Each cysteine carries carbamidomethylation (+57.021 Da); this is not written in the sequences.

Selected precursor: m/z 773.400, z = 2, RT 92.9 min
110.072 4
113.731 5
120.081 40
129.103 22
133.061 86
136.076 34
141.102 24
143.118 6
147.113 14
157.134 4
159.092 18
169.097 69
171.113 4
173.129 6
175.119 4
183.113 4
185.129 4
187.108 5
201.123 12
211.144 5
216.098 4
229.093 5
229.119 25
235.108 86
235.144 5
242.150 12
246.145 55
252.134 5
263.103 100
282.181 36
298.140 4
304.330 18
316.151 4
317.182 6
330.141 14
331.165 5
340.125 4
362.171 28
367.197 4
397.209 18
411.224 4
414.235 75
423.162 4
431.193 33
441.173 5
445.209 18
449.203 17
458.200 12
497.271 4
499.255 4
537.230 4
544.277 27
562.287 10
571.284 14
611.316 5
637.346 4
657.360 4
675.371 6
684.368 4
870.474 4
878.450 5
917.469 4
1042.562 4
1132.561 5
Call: DFVSLLQNNTPALN 99%
Modifications: none | Elemental formula: C68H108N18O23 | Matched intensity: 78% | Bonds covered: 10 of 13 | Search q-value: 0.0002 | Precursor neutral mass: 1544.785 Da
Ions assigned:
110.072 4 ?
113.731 5 ?
120.081 40 imm F
129.103 22 ?
133.061 86 y1+
136.076 34 ?
141.102 24 PA-CO internal
143.118 6 ?
147.113 14 ?
157.134 4 AL-CO internal
159.092 18 ?
169.097 69 PA internal
171.113 4 ?
173.129 6 SL-CO internal
175.119 4 ?
183.113 4 SL-H2O internal
185.129 4 AL internal
187.108 5 VS internal
201.123 12 SL internal
211.144 5 ?
216.098 4 NT internal
229.093 5 NN internal
229.119 25 y2-NH3+
235.108 86 a2+
235.144 5 ?
242.150 12 LQ internal
246.145 55 y2+
252.134 5 ?
263.103 100 b2+
282.181 36 PAL internal
298.140 4 ?
304.330 18 ?
316.151 4 ?
317.182 6 y3+
330.141 14 NNT internal
331.165 5 ?
340.125 4 ?
362.171 28 b3+
367.197 4 ?
397.209 18 y4-NH3+
411.224 4 ?
414.235 75 y4+
423.162 4 ?
431.193 33 b4-H2O+
441.173 5 ?
445.209 18 ?
449.203 17 b4+
458.200 12 QNNT internal
497.271 4 y5-H2O+
499.255 4 ?
537.230 4 ?
544.277 27 b5-H2O+
562.287 10 b5+
571.284 14 ?
611.316 5 y6-H2O+
637.346 4 ?
657.360 4 b6-H2O+
675.371 6 b6+
684.368 4 ?
870.474 4 ?
878.450 5 ?
917.469 4 b8+
1042.562 4 ?
1132.561 5 b10+

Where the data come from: Proteolysis: trypsin. MS used: Q Exactive.